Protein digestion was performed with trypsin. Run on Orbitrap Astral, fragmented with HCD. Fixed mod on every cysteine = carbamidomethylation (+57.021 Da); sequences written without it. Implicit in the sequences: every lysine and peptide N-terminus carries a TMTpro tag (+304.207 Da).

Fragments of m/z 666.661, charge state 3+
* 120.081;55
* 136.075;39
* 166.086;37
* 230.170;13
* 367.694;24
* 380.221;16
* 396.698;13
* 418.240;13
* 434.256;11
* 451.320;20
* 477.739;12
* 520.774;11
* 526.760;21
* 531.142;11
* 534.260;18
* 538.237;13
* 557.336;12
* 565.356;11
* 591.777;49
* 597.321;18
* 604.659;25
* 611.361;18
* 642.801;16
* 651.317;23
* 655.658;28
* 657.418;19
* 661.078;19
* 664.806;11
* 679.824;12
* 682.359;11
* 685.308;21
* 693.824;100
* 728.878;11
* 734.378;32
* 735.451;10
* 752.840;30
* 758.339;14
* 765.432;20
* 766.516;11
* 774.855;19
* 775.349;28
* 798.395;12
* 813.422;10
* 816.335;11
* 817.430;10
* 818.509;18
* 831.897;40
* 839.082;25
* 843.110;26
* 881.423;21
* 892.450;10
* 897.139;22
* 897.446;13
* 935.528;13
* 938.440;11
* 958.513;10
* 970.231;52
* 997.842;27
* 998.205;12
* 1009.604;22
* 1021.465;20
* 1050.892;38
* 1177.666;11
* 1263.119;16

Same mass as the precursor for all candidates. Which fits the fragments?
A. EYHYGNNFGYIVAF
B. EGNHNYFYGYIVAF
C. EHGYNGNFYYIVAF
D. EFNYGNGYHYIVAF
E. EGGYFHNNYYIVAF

It's A: EYHYGNNFGYIVAF. The counts of b and y ions that match are 12 for A, 6 for B, 6 for C, 6 for D and 6 for E.

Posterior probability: 0.99
Labelled peaks:
120.081 imm. F
136.075 imm. Y
166.086 y1
367.694 b3 2+
434.256 b1
477.739 b5 2+
591.777 b7 2+
597.321 b2
685.308 b9-NH3 2+
693.824 b9 2+
734.378 b3
775.349 b10 2+
831.897 b11 2+
881.423 b12 2+
897.446 b4